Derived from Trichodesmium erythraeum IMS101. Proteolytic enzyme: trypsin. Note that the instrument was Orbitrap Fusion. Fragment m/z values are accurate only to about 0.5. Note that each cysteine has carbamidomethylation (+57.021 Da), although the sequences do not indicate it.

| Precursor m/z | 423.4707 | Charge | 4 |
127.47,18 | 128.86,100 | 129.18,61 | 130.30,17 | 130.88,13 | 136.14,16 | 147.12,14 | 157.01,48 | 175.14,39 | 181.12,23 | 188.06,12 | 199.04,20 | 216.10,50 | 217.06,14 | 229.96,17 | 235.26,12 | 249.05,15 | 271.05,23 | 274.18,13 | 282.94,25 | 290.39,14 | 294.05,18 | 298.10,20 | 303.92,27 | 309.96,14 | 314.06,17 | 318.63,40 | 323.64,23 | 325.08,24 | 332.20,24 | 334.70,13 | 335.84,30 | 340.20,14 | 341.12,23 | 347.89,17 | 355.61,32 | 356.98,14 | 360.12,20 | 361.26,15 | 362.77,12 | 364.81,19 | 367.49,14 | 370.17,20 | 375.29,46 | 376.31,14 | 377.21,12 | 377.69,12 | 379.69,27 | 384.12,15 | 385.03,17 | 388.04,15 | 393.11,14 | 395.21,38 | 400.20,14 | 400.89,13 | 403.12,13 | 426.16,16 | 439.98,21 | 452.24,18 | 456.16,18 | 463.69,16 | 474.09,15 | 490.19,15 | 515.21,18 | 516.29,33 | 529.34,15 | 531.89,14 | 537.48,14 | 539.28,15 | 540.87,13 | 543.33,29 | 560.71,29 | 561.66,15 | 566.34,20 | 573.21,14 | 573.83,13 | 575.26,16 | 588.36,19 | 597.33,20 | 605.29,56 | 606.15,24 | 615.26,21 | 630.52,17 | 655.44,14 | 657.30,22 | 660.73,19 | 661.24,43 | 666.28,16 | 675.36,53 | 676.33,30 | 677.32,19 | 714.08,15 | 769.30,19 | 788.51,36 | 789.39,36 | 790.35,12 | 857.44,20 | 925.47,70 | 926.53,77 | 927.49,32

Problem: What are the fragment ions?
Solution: 925.47 y(8), 129.18 a(2), 675.36 y(6), 216.10 a(3), 375.29 y(3), 175.14 y(1), 788.51 y(7), 676.33 y(6) isotope, 452.24 b(9)++, 490.19 y(4), 376.31 y(3) isotope, 531.89 y(9)++, 274.18 y(2)

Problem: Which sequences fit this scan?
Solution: GVSQSLGHHIANDTVR
Confidence: 99%